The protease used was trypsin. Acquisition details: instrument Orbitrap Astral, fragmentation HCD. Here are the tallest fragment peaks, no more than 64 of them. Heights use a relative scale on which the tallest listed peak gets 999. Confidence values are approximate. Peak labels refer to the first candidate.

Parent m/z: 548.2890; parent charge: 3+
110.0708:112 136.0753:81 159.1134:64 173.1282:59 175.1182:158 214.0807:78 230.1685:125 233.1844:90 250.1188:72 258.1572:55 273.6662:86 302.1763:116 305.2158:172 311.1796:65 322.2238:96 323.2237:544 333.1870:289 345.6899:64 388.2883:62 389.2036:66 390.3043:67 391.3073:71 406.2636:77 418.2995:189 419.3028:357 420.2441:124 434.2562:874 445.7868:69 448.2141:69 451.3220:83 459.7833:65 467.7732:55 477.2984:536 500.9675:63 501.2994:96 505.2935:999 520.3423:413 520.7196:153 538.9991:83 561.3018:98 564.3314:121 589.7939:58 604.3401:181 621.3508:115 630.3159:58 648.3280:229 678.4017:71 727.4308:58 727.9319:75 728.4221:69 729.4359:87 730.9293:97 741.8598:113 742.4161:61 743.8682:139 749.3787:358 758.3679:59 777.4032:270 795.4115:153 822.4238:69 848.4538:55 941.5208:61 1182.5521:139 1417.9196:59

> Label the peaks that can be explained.
y1 175.1182
y3 333.1870
y4 448.2141
y5 561.3018
y6 648.3280
y7 749.3787
y8 848.4538
b1 406.2636
b2 477.2984
b3 564.3314
b4 621.3508
b6 795.4115
y2-18 258.1572
y6-18 630.3159
b6-18 777.4032
intact tag 305.2158

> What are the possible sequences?
(tmtpro)-TASGSSVTSLDGTR (almost certain)

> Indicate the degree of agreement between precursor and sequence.
The expected m/z is 548.2904, making the error -2.6 ppm.

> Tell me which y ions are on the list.
y1, y3, y4, y5, y6, y7 and y8.

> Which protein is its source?
Protein NDRG1 (NDRG1, Q92597), residues 328 to 341.

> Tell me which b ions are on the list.
b1, b2, b3, b4 and b6.